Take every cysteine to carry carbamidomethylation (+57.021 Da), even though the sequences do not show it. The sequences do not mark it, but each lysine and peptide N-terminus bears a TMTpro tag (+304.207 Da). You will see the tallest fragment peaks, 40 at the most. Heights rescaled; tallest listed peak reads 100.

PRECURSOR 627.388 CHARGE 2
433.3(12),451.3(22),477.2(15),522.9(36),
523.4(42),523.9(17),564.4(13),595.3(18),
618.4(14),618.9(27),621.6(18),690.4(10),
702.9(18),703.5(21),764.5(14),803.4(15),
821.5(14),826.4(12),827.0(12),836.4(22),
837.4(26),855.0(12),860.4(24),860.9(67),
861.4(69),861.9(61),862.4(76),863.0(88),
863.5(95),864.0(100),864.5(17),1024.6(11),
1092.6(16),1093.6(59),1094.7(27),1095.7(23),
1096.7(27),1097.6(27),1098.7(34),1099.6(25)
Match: GAGAELK [85%] / other [15%]
Mods: only the fixed ones
Molecular formula: C43[13C]14H98N10[15N]4O16
Backbone bonds with an ion: 4 of 6
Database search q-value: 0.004
Source protein: 182 kDa tankyrase-1-binding protein (TNKS1BP1, Q9C0C2)
Location: 702-708
Organism: Homo sapiens
Observed mass: 1252.761 Da
Order taken from the database: G1-A2, A4-E5
Peak annotations: 433.3 (b2), 451.3 (y1), 564.4 (y2), 618.4 (parent-H2O 2+), 690.4 (b5), 764.5 (y4), 803.4 (b6), 821.5 (y5)

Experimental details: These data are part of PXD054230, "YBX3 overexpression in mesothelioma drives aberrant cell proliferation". Organism: Homo sapiens. OOPS (AGPC phase partition) interfaces and inputs solubilised in RapiGest, reduced, alkylated, trypsin digested, TMTpro labelled, high-pH reverse-phase fractionated; nano-LC C18 on Orbitrap Eclipse, DDA with TMT MS2/MS3. Recorded for this sample: material: cultured cells; mixed conditions: mesothelioma patient-derived cell lines 7T, 8T, 13T and healthy primary control cells. Protease used: trypsin. Fragmentation method: CID. Fragment tolerance: 0.5 m/z.